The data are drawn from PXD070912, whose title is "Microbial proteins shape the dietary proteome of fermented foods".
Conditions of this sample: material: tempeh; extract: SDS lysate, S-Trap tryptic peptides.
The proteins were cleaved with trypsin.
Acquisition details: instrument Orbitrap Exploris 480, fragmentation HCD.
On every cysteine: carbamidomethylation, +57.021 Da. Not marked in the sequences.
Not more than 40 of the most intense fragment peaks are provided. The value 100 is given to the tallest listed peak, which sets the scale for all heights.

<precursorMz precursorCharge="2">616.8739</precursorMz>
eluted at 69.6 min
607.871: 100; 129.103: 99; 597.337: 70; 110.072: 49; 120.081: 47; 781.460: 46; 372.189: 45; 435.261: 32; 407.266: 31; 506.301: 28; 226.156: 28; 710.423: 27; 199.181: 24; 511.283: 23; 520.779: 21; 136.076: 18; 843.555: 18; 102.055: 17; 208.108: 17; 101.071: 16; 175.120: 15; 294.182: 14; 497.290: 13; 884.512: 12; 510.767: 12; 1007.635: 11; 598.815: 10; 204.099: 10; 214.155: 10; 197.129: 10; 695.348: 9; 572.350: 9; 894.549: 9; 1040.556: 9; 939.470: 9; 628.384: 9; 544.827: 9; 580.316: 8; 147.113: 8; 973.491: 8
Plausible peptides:
  QPLIALPKPANA, probability 99%
Mods: none
Molecular formula: C57H97N15O15
Share of listed intensity explained: 49%
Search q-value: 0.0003
What each peak is: parent-H2O(2+) (607.871) | y6 (597.337) | y8 (781.460) | y4 (372.189) | b4-NH3 (435.261) | b5-NH3 (506.301) | internal-PK (226.156) | y7 (710.423) | b8-H2O (843.555) | b2-H2O (208.108) | a1 (101.071) | y10 (1007.635) | y2 (204.099) | b11(2+) (572.350) | y9 (894.549) | y6-NH3 (580.316)